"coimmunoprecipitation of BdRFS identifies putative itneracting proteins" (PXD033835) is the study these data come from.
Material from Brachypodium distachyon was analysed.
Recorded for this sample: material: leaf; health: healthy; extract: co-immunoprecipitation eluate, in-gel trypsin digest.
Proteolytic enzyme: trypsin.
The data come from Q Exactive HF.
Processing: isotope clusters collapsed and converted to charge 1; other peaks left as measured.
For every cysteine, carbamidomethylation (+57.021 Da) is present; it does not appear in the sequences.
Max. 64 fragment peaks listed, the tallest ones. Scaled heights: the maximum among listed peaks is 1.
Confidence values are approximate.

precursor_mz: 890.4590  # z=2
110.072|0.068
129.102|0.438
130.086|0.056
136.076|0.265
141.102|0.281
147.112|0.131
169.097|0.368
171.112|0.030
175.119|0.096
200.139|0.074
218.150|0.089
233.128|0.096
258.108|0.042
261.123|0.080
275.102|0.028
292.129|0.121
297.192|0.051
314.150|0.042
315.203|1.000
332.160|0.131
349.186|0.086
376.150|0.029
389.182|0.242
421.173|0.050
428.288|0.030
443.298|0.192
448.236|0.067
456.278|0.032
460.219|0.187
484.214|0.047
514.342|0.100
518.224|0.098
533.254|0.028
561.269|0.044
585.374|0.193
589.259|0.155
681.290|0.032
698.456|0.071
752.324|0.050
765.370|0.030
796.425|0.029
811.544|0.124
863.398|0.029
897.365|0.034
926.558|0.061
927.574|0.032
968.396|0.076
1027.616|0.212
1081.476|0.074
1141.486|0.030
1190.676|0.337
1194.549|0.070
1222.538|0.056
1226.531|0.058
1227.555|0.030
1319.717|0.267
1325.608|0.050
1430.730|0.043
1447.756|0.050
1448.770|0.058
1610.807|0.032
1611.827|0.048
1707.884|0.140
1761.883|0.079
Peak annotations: 147.112 y1 +K, 218.150 y2 +A, 315.203 y3 +P, 443.298 y4 +K, 514.342 y5 +A, 585.374 y6 +A, 698.456 y7 +L, 811.544 y8 +L, 926.558 y9 +D, 1027.616 y10 +T, 1190.676 y11 +Y, 1319.717 y12 +E, 1707.884 y15 +PYQ, 169.097 b2 +AP, 332.160 b3 +Y, 460.219 b4 +Q, 589.259 b5 +E, 752.324 b6 +Y, 968.396 b8 +TD, 1081.476 b9 +L, 1194.549 b10 +L, 129.102 y1-H2O, 130.086 y1-NH3, 200.139 y2-H2O, 297.192 y3-H2O, 314.150 b3-H2O, 141.102 a2, 561.269 a5, 233.128 PY-CO internal, 258.108 QE internal, 261.123 PY internal, 292.129 YQ internal, 389.182 PYQ internal, 421.173 YQE internal, 518.224 PYQE internal, 681.290 PYQEY internal, 136.076 imm Y
Peptide: APYQEYTDLLAAKPAK as its M+1 isotope [90%]
Modified residues: none
Elemental formula: C82H127N19O25
Backbone bonds with an ion: 15 of 15
Source protein: S5 DRBM domain-containing protein (LOC100833918, I1H2Q1)
Location: 254-269
Organism: Brachypodium distachyon
Observed mass: 1778.903 Da (M+1 peak)
Order taken from the database: none